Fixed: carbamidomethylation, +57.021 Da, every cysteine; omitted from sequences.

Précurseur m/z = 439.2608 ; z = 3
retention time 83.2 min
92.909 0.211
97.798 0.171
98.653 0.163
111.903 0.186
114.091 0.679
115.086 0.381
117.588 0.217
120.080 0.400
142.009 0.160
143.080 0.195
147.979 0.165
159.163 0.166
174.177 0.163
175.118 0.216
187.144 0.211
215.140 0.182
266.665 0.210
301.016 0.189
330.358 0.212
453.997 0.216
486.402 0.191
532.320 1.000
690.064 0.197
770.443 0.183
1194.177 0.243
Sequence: AAAGSVLTLPIFR
Probability correct: 0.90
Other possibilities: none found
Mods: none; Elemental formula: C61H102N16O16; Bond coverage: 3 of 12; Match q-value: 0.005; Source protein: Putative 23S rRNA methyltransferase RlmB (NITMOv2_3165, A0A0K2GFD9); Location: 165-177; Precursor neutral mass: 1314.761 Da
Marked peaks: 175.118: y1, 532.320: y4, 266.665: y4^2+, 143.080: b2, 115.086: a2, 120.080: immonium F

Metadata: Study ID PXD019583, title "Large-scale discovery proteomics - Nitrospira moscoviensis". The sample derives from Nitrospira moscoviensis. Digestion was done with trypsin. Instrument for these spectra: Q Exactive.